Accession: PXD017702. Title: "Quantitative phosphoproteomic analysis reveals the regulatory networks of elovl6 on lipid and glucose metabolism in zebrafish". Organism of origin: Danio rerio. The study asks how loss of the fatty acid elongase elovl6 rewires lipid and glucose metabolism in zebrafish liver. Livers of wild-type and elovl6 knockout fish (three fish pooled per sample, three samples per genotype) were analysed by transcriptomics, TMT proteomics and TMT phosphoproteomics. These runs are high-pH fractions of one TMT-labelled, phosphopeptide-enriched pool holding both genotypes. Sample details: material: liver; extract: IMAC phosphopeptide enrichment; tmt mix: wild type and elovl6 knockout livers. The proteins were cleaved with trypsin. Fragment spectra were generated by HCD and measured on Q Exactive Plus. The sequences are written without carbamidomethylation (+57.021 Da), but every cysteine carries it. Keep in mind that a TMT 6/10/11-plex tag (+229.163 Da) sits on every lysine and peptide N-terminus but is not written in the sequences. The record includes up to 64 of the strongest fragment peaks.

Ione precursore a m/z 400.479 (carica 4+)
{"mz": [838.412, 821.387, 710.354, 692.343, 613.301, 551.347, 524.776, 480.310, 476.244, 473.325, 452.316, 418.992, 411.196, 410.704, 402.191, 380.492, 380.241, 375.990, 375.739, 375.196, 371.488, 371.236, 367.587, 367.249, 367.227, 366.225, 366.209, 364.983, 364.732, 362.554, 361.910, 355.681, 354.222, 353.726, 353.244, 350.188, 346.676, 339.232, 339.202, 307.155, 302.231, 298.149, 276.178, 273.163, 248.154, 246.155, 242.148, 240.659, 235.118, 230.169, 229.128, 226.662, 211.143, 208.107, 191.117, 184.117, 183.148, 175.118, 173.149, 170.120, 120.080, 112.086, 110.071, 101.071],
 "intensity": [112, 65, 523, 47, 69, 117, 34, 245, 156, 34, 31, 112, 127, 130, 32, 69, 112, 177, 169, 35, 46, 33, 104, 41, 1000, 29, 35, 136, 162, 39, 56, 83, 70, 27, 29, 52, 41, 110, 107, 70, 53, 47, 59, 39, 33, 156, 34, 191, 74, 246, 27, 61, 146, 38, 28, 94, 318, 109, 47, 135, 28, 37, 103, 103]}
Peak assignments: [(367.227, "b1"), (710.354, "y6"), (183.148, "PI-CO internal"), (230.169, "intact tag"), (480.310, "b2"), (240.659, "b2^2+"), (476.244, "y4"), (246.155, "y2"), (211.143, "PI internal"), (410.704, "y7-H2O^2+"), (411.196, "y7-NH3^2+"), (551.347, "b3"), (838.412, "y7"), (339.232, "a1"), (175.118, "y1"), (339.202, "PIQ internal"), (101.071, "Q immonium"), (110.071, "H immonium"), (184.117, "b1^2+"), (355.681, "y6^2+"), (235.118, "PH internal"), (307.155, "y5^2+"), (613.301, "y5"), (821.387, "y7-NH3"), (276.178, "b3^2+"), (350.188, "y9^3+"), (298.149, "y5-H2O^2+"), (692.343, "y6-H2O"), (346.676, "y6-H2O^2+"), (112.086, "R-NH3 immonium"), (375.196, "y3"), (242.148, "IQ internal"), (524.776, "y9^2+"), (452.316, "a2"), (229.128, "y2-NH3")]
Likeliest peptide: HLAPIQPHTEAR
ID confidence: confident
Other contenders: none
Modifications: only the fixed ones
Elemental formula: C68[13C]4H116N21[15N]O19
Calculated mass: 1597.8892 Da
Bond coverage: 10 of 11
Protein match: Zinc finger protein 280C isoform X1 (znf280d, A0A8M2BDY8)
Position in protein: 742-753
Species: Danio rerio
Precursor neutral mass: 1597.887 Da